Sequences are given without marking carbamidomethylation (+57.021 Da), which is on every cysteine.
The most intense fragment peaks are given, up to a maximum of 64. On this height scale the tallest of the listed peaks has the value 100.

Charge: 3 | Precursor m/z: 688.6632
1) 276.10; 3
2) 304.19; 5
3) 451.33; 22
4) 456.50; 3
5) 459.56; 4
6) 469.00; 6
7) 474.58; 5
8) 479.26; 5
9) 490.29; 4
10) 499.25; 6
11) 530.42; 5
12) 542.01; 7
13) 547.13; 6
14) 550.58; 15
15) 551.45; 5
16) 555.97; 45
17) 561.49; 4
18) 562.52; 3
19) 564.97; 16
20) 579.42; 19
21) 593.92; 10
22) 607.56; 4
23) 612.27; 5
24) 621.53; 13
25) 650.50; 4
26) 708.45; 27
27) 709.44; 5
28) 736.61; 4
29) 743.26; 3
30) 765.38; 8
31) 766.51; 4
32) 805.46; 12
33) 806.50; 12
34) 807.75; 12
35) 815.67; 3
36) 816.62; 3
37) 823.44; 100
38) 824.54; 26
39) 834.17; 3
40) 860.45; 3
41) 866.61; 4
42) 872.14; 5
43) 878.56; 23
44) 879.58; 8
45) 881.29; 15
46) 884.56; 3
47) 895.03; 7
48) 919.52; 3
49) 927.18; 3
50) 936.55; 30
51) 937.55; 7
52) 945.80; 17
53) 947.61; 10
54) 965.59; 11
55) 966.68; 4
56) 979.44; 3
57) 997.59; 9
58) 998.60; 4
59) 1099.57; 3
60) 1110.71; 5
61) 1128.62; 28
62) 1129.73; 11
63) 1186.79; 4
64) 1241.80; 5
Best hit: DCFKTIISYIDEQFER, near certain
Modifications: only the fixed ones
Elemental formula: C92H138N22O30S
Theoretical neutral mass: 2062.9670 Da
Bond coverage: 11 of 15
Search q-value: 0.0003
Stretches of unproven order: D1-C2, F3-I6
Annotated peaks:
1) 276.10; 3 [b2]
2) 304.19; 5 [y2]
3) 451.33; 22 [y3]
4) 456.50; 3 [?]
5) 459.56; 4 [?]
6) 469.00; 6 [?]
7) 474.58; 5 [?]
8) 479.26; 5 [?]
9) 490.29; 4 [?]
10) 499.25; 6 [?]
11) 530.42; 5 [?]
12) 542.01; 7 [?]
13) 547.13; 6 [?]
14) 550.58; 15 [y8(2+)]
15) 551.45; 5 [?]
16) 555.97; 45 [b9-18(2+)]
17) 561.49; 4 [?]
18) 562.52; 3 [?]
19) 564.97; 16 [b9(2+)]
20) 579.42; 19 [y4]
21) 593.92; 10 [y9(2+)]
22) 607.56; 4 [?]
23) 612.27; 5 [?]
24) 621.53; 13 [b10(2+)]
25) 650.50; 4 [?]
26) 708.45; 27 [y5]
27) 709.44; 5 [y5 M+1]
28) 736.61; 4 [?]
29) 743.26; 3 [?]
30) 765.38; 8 [b6]
31) 766.51; 4 [b6 M+1]
32) 805.46; 12 [y6-18]
33) 806.50; 12 [?]
34) 807.75; 12 [b13(2+)]
35) 815.67; 3 [?]
36) 816.62; 3 [?]
37) 823.44; 100 [y6]
38) 824.54; 26 [y6 M+1]
39) 834.17; 3 [?]
40) 860.45; 3 [?]
41) 866.61; 4 [?]
42) 872.14; 5 [?]
43) 878.56; 23 [b7]
44) 879.58; 8 [b7 M+1]
45) 881.29; 15 [b14(2+)]
46) 884.56; 3 [?]
47) 895.03; 7 [y14(2+)]
48) 919.52; 3 [y7-17]
49) 927.18; 3 [?]
50) 936.55; 30 [y7]
51) 937.55; 7 [y7 M+1]
52) 945.80; 17 [b15(2+)]
53) 947.61; 10 [b8-18]
54) 965.59; 11 [b8]
55) 966.68; 4 [b8 M+1]
56) 979.44; 3 [?]
57) 997.59; 9 [?]
58) 998.60; 4 [?]
59) 1099.57; 3 [y8]
60) 1110.71; 5 [?]
61) 1128.62; 28 [b9]
62) 1129.73; 11 [b9 M+1]
63) 1186.79; 4 [?]
64) 1241.80; 5 [b10]

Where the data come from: Source organism: Rattus norvegicus. Recorded for this sample: material: brain membranes; extract: affinity purified protein complexes, in-gel tryptic digest. The proteins underwent trypsin digestion. MS used: LTQ Orbitrap Elite. MS2 resolution: low (0.5 m/z tolerance).